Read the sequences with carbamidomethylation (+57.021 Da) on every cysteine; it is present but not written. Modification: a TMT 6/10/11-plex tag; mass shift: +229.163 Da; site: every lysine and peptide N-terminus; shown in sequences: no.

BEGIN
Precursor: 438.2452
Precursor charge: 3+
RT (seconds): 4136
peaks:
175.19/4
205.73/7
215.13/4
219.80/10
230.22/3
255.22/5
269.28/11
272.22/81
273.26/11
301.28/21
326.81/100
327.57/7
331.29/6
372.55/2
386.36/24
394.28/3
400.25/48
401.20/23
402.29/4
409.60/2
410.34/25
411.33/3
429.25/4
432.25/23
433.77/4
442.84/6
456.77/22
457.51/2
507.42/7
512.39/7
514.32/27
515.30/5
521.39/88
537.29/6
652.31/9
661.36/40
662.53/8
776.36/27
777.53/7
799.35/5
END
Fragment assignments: 175.19 is y1 | 272.22 is y2 | 401.20 is y3 | 514.32 is y4 | 661.36 is y5 | 331.29 is y5^2 | 776.36 is y6 | 301.28 is b1 | 219.80 is b2^2 | 537.29 is b3 | 269.28 is b3^2 | 652.31 is b4 | 326.81 is b4^2 | 799.35 is b5 | 400.25 is b5^2 | 456.77 is b6^2 | 521.39 is b7^2 | 255.22 is y2-NH3 | 429.25 is y7-H2O^2 | 512.39 is b7-H2O^2 | 410.34 is a2 | 432.25 is parent-H2O^3 | 402.29 is y3+i | 515.30 is y4+i | 662.53 is y5+i | 777.53 is y6+i
Candidate: AHVDFIEPR
Est. probability: 99%
Calculated monoisotopic mass: 1311.7138 Da | Error: -0.0 ppm | Cleavages seen: 8 of 8 | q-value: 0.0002 | Neutral mass: 1311.714 Da | Order not shown by the fragments: none

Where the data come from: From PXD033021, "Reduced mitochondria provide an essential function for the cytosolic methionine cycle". Derived from Paratrimastix pyriformis. Recorded for this sample: material: cells; tmt channels: differential centrifugation subcellular fractions (LOPIT). Cleavage enzyme: trypsin. The measurements used Orbitrap Fusion as the mass spectrometer and CID for fragmentation. Fragment m/z values are accurate only to about 0.5.